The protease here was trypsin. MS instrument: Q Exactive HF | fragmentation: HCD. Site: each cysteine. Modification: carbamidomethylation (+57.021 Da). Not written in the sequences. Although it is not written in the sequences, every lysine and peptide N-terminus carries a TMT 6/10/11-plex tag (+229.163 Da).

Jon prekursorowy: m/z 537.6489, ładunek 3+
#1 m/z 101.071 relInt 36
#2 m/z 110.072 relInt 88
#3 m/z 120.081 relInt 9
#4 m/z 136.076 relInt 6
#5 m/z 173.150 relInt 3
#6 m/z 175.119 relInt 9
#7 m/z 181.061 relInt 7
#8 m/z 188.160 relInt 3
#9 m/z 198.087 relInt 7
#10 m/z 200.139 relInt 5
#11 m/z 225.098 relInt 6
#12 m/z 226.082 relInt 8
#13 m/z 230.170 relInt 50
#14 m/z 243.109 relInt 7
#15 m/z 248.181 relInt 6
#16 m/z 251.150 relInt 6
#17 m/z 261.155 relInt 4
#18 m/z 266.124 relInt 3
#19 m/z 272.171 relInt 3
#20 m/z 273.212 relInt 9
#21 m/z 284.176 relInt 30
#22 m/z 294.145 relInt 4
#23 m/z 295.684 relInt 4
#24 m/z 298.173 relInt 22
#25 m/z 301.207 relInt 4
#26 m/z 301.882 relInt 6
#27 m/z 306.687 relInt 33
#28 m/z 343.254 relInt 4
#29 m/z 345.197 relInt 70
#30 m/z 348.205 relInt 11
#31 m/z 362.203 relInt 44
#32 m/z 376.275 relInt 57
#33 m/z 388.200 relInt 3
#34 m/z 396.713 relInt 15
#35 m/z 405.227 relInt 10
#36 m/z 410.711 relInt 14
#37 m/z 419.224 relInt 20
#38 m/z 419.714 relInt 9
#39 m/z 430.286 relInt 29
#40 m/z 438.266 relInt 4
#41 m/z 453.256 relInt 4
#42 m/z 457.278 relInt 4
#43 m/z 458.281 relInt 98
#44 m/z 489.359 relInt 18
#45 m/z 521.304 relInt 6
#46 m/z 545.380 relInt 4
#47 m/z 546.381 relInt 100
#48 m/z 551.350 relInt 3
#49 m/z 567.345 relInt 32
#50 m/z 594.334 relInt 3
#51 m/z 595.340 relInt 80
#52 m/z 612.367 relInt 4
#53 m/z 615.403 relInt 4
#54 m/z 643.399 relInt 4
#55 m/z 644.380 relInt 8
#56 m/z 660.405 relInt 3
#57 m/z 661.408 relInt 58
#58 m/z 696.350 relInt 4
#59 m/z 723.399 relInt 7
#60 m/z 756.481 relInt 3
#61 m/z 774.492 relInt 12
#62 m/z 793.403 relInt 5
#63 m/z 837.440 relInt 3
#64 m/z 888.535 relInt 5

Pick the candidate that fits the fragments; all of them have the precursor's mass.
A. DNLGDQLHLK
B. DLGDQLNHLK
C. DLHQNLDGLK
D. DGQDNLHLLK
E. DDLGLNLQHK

Answer C: DLHQNLDGLK. Series b and y, matched ions: 3 for A, 4 for B, 14 for C, 3 for D and 2 for E.

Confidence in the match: confident
Ions assigned: imm(Q) 101.071, imm(H) 110.072, whole tag 230.170, internal QN 243.109, internal LH 251.150, internal HQ 266.124, b3 2+ 298.173, b1 345.197, b4 2+ 362.203, y1 376.275, b5-NH3 2+ 410.711, b5 2+ 419.224, a2 430.286, b2 458.281, y2 489.359, y3 546.381, a3 567.345, b3 595.340, y4-H2O 643.399, y4-NH3 644.380, y4 661.408, b4 723.399, y5-H2O 756.481, y5 774.492, b5 837.440, y6 888.535